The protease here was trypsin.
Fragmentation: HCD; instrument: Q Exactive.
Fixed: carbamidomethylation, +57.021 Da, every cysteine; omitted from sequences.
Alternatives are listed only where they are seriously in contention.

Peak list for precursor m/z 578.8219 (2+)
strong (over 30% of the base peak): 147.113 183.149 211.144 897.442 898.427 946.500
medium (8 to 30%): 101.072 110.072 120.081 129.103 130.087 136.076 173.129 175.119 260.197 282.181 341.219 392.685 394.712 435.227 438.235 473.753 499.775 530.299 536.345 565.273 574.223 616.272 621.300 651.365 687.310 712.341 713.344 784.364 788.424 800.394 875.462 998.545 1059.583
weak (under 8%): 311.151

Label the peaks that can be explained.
{"y1 +K": 147.11, "y2 +L": 260.20, "y4 +YI": 536.35, "y5 +D": 651.37, "y6 +H": 788.42, "y7 +S": 875.46, "y7(2+)": 438.24, "y8 +A": 946.50, "y8(2+)": 473.75, "y9 +L": 1059.58, "y9(2+)": 530.30, "b2 +PL": 211.14, "b3 +A": 282.18, "b6 +SHD": 621.30, "b6(2+)": 311.15, "b7 +Y": 784.36, "b7(2+)": 392.69, "b8 +I": 897.44, "y1-18": 129.10, "y1-17": 130.09, "a2": 183.15, "Imm-H": 110.07, "Imm-Y": 136.08}

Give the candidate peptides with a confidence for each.
  PLASHDYILK (confidence 99%)

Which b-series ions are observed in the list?
b2, b3, b6, b7 and b8.

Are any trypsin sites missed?
None present.

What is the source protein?
Endoplasmic reticulum-Golgi intermediate compartment protein 1 (ERGIC1, Q969X5, Homo sapiens), residues 181 to 190 (not unique: other genes encoding it, 9).

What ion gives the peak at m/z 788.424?
The peak at m/z 788.424 is the ion y6, which here means the last 6 residues (HDYILK), charge 1+.